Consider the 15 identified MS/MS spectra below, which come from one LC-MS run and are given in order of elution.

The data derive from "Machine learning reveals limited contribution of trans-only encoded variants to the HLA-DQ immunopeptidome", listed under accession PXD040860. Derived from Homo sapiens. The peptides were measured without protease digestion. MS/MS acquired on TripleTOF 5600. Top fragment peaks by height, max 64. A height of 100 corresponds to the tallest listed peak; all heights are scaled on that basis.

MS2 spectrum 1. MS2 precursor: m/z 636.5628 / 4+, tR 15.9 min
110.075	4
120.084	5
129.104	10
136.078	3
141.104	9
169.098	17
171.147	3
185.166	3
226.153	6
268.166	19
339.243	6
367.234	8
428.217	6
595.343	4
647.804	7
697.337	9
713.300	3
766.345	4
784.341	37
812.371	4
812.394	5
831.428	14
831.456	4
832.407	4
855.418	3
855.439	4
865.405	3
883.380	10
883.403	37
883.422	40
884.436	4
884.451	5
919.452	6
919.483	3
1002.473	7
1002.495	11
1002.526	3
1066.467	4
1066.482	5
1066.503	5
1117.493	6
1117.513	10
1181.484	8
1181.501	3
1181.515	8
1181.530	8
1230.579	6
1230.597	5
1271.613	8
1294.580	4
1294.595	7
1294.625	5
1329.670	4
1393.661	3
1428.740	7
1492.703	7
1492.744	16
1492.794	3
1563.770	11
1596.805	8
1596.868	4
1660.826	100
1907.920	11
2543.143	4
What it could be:
1) APKGDEEGVPAVVIDM(+15.99)SGLREKDD, 90%
Chemical formula: C106H175N29O41S
Mass error: -0.0 ppm
Annotated peaks: 832.41 = y7; 919.45 = y8; 1066.48 = y9; 1181.52 = y10; 1294.60 = y11; 647.80 = y11++; 1393.66 = y12; 697.34 = y12++; 1492.74 = y13; 1563.77 = y14; 1660.83 = y15; 169.10 = b2; 784.34 = b8; 883.42 = b9; 1117.51 = y10-CH4SO; 1230.60 = y11-CH4SO; 1329.67 = y12-CH4SO; 1428.74 = y13-CH4SO; 766.35 = b8-H2O; 865.41 = b9-H2O; 141.10 = a2; 855.42 = a9; 268.17 = int VPA; 367.23 = int VPAV; 595.34 = int PAVVID

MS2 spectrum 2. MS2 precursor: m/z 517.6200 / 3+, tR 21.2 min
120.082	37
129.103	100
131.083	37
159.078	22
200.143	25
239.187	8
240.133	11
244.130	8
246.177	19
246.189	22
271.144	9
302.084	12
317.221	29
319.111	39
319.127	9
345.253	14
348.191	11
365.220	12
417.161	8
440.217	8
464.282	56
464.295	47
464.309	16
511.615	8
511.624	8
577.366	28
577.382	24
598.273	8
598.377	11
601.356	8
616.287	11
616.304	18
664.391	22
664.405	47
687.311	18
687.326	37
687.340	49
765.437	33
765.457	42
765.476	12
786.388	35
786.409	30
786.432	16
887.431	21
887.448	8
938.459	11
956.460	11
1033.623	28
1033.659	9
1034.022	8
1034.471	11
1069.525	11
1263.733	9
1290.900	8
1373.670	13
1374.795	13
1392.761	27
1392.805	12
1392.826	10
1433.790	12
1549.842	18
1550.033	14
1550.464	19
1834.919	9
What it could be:
1) SAEEKAAVTSLFAKV, 99%
Chemical formula: C69H115N17O23
Mass error: +1.9 ppm
Annotated peaks: 246.18 = y2; 317.22 = y3; 464.28 = y4; 577.37 = y5; 664.41 = y6; 765.46 = y7; 1263.73 = y12; 1392.76 = y13; 159.08 = b2; 417.16 = b4; 616.29 = b6; 687.33 = b7; 786.41 = b8; 887.45 = b9; 1433.79 = b14; 598.27 = b6-H2O; 956.46 = b10-H2O; 131.08 = a2; 511.62 = p-H2O+++; 348.19 = int SLF; 120.08 = imm(F)

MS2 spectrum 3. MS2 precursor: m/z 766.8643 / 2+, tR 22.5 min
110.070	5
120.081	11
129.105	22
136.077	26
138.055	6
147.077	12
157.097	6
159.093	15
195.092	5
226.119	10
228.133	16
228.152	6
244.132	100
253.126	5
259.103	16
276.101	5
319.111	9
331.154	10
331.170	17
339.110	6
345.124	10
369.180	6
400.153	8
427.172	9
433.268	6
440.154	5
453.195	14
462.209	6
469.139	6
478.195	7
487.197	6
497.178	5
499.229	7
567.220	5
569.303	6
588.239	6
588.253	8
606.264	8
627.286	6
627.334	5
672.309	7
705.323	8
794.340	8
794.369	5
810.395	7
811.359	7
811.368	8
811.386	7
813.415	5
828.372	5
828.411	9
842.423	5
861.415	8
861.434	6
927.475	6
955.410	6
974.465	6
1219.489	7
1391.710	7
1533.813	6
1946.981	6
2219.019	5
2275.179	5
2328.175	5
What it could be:
1) GNSWNLGVVQM(+15.99)SPQ, 99%
Chemical formula: C65H101N19O22S
Mass error: +3.3 ppm
Annotated peaks: 147.08 = y1; 244.13 = y2; 478.20 = y4; 606.26 = y5; 705.32 = y6; 861.42 = y8; 259.10 = b3; 672.31 = b6; 828.41 = b8; 927.48 = b9; 226.12 = y2-H2O; 588.24 = y5-H2O; 427.17 = b4-H2O; 810.40 = b8-H2O; 811.37 = b8-NH3; 159.09 = imm(W)

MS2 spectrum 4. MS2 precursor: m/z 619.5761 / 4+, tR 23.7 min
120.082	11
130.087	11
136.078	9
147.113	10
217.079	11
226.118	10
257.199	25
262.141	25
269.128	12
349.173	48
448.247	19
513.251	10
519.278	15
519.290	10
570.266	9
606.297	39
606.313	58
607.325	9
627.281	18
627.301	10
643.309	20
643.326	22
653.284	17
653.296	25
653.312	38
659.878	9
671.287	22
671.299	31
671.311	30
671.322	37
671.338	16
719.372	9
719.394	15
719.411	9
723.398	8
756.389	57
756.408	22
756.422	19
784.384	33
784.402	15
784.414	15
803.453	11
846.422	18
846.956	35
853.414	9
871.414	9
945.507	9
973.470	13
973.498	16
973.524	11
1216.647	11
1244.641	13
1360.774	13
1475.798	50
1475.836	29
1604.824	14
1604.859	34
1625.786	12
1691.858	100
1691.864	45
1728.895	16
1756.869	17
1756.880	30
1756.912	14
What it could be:
1) GPSRDGTISEDTIRASLISAVSDK, 99%
Chemical formula: C102H175N31O40
Mass error: +5.7 ppm
Annotated peaks: 147.11 = y1; 262.14 = y2; 349.17 = y3; 448.25 = y4; 519.28 = y5; 606.31 = y6; 719.39 = y7; 1360.77 = y13; 1475.80 = y14; 1604.86 = y15; 1691.86 = y16; 513.25 = b5; 570.27 = b6; 671.31 = b7; 784.40 = b8; 871.41 = b9; 1756.88 = b17; 130.09 = y1-NH3; 973.52 = y10-NH3; 973.50 = y19-NH3++; 653.30 = b7-H2O; 853.41 = b9-H2O; 1625.79 = b16-H2O; 1728.90 = a17

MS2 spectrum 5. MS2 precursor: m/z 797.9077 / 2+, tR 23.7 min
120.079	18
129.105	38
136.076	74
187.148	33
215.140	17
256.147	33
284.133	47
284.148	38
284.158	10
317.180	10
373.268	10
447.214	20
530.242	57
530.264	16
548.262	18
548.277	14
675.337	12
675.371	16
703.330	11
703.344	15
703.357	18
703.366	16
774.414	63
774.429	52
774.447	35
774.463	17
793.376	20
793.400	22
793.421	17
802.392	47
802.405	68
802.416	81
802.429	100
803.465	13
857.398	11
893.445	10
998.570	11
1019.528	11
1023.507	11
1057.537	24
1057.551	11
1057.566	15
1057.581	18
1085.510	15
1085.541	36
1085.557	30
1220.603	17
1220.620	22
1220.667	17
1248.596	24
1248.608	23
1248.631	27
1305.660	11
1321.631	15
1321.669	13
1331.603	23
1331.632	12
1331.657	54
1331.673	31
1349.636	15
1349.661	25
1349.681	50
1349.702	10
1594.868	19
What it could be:
1) GPTYRGAVPWYTIN, 90%
Chemical formula: C75H107N19O20
Mass error: +4.3 ppm
Annotated peaks: 793.38 = y6; 703.36 = b7; 802.42 = b8; 1085.56 = b10; 1248.61 = b11; 1349.66 = b12; 675.34 = b12++; 1321.67 = y11-H2O; 1331.66 = b12-H2O; 774.43 = a8; 1057.55 = a10; 1220.62 = a11; 136.08 = imm(Y)

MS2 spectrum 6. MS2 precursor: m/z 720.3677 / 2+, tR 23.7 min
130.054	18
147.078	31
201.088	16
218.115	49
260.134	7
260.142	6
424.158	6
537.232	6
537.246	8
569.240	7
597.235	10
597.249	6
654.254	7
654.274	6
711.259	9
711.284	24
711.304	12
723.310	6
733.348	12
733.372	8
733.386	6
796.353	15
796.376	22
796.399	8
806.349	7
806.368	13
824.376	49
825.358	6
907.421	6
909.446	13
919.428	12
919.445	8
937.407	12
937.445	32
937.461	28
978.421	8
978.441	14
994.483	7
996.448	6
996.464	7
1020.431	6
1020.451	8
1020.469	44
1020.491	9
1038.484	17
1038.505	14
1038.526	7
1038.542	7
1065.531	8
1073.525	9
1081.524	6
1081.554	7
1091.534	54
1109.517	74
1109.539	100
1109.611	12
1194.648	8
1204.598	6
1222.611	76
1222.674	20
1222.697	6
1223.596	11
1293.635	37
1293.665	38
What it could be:
1) TWGDHGGIITAIAQ, 99%
Chemical formula: C64H98N18O20
Mass error: +0.3 ppm
Annotated peaks: 147.08 = y1; 218.12 = y2; 597.24 = b5; 654.25 = b6; 711.28 = b7; 824.38 = b8; 937.45 = b9; 1038.51 = b10; 1109.54 = b11; 1222.61 = b12; 1293.67 = b13; 201.09 = y2-NH3; 806.35 = b8-H2O; 919.45 = b9-H2O; 1020.49 = b10-H2O; 1091.53 = b11-H2O; 1204.60 = b12-H2O; 260.14 = a2; 796.38 = a8

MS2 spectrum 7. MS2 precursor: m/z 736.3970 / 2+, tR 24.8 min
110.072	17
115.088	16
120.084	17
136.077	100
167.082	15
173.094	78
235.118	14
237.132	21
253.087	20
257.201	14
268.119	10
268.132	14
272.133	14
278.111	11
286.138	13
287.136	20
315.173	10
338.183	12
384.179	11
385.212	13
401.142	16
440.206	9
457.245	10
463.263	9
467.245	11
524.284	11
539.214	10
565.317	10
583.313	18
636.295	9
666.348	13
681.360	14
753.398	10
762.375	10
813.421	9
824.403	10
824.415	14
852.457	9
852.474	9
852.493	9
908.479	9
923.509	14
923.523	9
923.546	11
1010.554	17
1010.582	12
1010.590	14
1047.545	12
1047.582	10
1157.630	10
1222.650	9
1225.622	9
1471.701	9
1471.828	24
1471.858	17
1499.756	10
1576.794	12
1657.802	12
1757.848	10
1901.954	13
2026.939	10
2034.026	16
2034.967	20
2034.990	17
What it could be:
1) ISNFSAAVVHTIVN, 90%
Chemical formula: C66H106N18O20
Mass error: -2.5 ppm
Annotated peaks: 583.31 = y5; 852.49 = y8; 923.52 = y9; 1010.55 = y10; 1157.63 = y11; 1222.65 = b12-H2O; 110.07 = imm(H)

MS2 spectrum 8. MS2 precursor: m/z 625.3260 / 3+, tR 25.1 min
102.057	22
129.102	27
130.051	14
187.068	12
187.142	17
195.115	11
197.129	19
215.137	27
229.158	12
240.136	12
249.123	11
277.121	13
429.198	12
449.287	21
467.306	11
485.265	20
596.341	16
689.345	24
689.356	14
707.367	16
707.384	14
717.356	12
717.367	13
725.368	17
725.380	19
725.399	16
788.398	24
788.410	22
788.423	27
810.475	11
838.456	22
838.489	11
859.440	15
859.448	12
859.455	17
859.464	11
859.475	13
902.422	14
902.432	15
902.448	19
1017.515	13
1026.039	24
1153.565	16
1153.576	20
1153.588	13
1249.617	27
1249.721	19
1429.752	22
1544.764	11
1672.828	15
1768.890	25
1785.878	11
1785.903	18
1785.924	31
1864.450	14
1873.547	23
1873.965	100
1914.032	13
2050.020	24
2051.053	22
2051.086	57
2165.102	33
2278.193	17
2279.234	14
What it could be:
1) FEAQGALANIAVDKANLE, 90%
Chemical formula: C82H132N22O28
Mass error: -1.1 ppm
Annotated peaks: 689.35 = y6; 788.41 = y7; 859.46 = y8; 277.12 = b2; 717.36 = b7; 788.40 = b8; 902.43 = b9; 130.05 = y1-H2O; 429.20 = y4-NH3; 249.12 = a2; 689.36 = a7; 1873.97 = p

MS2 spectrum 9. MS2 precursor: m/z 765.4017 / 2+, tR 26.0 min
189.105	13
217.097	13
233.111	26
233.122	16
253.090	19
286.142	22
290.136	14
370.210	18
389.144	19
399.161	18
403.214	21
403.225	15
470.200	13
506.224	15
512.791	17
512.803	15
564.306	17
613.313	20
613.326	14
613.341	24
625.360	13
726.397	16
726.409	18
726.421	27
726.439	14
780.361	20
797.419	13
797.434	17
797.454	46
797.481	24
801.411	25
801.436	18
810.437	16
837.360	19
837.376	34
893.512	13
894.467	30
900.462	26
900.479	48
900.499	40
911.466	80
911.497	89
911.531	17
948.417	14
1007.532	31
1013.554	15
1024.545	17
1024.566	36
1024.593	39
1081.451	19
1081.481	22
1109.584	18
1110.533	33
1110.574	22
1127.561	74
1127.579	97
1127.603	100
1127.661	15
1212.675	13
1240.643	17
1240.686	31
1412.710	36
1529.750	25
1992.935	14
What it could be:
1) TPGSKAALANLCIGDV, 99%
Chemical formula: C65H112N18O22S
Mass error: -2.0 ppm
Annotated peaks: 233.11 = y2; 290.14 = y3; 403.21 = y4; 506.22 = y5; 613.33 = b7; 726.41 = b8; 797.45 = b9; 911.50 = b10; 1024.57 = b11; 512.79 = b11++; 1127.58 = b12; 564.31 = b12++; 1240.69 = b13; 1412.71 = b15; 900.46 = y9-NH3; 894.47 = b10-NH3; 1007.53 = b11-NH3; 1109.58 = b12-H2O; 1110.57 = b12-NH3; 1212.68 = a13; 389.14 = int CIGD

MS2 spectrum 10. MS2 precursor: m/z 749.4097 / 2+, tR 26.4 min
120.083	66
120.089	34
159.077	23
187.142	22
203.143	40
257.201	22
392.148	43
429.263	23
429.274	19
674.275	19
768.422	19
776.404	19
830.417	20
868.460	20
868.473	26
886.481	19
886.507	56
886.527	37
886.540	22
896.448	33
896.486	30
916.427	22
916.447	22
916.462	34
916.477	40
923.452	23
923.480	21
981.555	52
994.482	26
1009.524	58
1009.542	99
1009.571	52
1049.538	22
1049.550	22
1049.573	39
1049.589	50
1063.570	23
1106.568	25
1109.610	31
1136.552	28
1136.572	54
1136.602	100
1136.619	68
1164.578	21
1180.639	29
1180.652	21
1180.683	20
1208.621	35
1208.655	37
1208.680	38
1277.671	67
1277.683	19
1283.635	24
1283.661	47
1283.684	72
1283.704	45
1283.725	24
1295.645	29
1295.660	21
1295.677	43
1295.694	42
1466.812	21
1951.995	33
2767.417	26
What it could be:
1) LTFSYGRALQASAL, 99%
Chemical formula: C68H108N18O20
Mass error: +4.1 ppm
Annotated peaks: 203.14 = y2; 886.51 = y9; 1049.57 = y10; 1136.60 = y11; 1283.68 = y12; 896.45 = b8; 1009.54 = b9; 1208.66 = b11; 1295.68 = b12; 1277.67 = b12-H2O; 187.14 = a2; 868.47 = a8; 981.56 = a9; 1180.65 = a11; 120.08 = imm(F)

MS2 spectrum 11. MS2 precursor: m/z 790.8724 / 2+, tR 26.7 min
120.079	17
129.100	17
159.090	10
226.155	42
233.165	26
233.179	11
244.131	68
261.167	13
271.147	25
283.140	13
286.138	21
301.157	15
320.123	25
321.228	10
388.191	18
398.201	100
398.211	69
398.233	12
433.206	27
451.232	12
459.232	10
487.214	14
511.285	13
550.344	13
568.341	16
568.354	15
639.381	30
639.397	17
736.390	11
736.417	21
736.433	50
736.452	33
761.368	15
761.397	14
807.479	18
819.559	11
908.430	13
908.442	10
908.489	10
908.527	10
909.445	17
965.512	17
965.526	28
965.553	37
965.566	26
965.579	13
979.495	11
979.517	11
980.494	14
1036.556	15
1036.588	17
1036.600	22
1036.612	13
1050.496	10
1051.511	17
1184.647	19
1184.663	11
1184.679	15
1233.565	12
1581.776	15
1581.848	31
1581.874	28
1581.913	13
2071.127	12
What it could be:
1) WSDAAAAFAGLSREE, 90%
Chemical formula: C69H101N19O24
Mass error: +2.3 ppm
Annotated peaks: 433.21 = y3; 761.37 = y7; 908.44 = y8; 979.50 = y9; 120.08 = imm(F); 159.09 = imm(W)

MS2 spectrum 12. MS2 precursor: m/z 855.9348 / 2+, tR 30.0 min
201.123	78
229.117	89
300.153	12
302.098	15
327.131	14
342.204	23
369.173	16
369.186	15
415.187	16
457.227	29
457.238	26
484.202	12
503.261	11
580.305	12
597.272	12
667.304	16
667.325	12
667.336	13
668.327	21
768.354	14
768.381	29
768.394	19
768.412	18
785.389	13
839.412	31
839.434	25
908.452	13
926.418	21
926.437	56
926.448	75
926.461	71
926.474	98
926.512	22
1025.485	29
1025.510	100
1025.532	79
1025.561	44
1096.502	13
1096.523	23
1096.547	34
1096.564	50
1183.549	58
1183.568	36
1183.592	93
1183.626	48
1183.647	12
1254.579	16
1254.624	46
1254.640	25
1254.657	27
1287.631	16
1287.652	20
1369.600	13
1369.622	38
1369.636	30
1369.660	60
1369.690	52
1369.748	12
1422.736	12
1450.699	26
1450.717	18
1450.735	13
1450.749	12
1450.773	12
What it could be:
1) DLLDASAVSATSRYIE, 99%
Chemical formula: C73H119N19O28
Mass error: +4.6 ppm
Annotated peaks: 580.31 = y4; 667.34 = y5; 768.39 = y6; 839.43 = y7; 926.46 = y8; 1025.53 = y9; 1096.56 = y10; 1183.59 = y11; 1254.64 = y12; 1369.66 = y13; 229.12 = b2; 342.20 = b3; 457.23 = b4; 785.39 = b8; 1287.65 = b13; 1450.72 = b14; 908.45 = y8-H2O; 668.33 = b7-H2O; 201.12 = a2; 300.15 = int LDA

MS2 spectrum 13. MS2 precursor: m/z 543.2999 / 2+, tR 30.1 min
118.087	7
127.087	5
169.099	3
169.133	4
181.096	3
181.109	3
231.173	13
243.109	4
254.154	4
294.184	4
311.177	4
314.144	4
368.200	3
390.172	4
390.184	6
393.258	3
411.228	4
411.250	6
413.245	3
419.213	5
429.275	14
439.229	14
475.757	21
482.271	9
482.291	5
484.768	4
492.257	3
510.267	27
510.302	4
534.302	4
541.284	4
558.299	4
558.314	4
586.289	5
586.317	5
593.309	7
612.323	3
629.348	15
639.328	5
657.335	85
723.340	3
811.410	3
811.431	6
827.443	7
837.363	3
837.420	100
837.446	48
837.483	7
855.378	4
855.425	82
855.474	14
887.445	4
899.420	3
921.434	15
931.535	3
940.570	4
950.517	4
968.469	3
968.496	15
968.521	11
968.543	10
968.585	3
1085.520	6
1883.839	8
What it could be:
1) APVGGGAFPTIV, 99%
Chemical formula: C51H80N12O14
Mass error: -5.9 ppm
Annotated peaks: 118.09 = y1; 231.17 = y2; 429.28 = y4; 169.10 = b2; 439.23 = b6; 510.27 = b7; 657.34 = b8; 855.43 = b10; 968.52 = b11; 492.26 = b7-H2O; 639.33 = b8-H2O; 837.42 = b10-H2O; 950.52 = b11-H2O; 482.27 = a7; 827.44 = a10; 534.30 = p-H2O++; 243.11 = int GGGA

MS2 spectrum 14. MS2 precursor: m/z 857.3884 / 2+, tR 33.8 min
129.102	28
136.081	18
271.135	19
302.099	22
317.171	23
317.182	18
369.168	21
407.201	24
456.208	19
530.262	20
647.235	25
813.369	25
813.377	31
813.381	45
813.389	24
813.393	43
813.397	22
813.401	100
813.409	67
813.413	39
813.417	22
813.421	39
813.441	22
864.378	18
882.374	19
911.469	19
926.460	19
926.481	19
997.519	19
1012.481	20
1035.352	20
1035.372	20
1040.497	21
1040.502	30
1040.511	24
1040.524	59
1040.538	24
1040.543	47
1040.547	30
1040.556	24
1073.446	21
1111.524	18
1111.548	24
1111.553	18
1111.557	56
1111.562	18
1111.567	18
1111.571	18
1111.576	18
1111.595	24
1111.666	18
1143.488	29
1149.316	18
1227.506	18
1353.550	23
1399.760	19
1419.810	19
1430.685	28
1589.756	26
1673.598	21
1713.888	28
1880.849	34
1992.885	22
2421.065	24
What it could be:
1) DGEDWAGGLPWGGRSPG, 90%
Chemical formula: C75H104N22O25
Mass error: +4.6 ppm
Annotated peaks: 530.26 = y6; 813.40 = y8; 407.20 = y8++; 926.48 = y9; 1040.52 = y11; 1111.56 = y12; 302.10 = b3

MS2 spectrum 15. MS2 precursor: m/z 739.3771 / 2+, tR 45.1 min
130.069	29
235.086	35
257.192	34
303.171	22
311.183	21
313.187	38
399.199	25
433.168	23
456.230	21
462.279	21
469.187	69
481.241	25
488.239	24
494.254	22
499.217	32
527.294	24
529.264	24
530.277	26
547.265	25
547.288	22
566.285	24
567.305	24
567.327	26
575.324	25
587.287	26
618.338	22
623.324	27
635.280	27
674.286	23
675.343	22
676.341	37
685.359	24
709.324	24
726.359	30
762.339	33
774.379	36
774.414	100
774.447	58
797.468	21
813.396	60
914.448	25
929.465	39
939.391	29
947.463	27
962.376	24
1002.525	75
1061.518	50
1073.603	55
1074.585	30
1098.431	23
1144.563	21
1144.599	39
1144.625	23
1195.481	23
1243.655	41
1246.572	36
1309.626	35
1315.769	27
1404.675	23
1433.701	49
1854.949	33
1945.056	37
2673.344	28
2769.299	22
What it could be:
1) LQAYAAGVVEAAVSE, 98%
Chemical formula: C65H104N16O23
Mass error: -4.3 ppm
Annotated peaks: 313.19 = b3; 547.29 = b5; 675.34 = b7; 774.41 = b8; 1002.53 = b10; 1144.60 = b12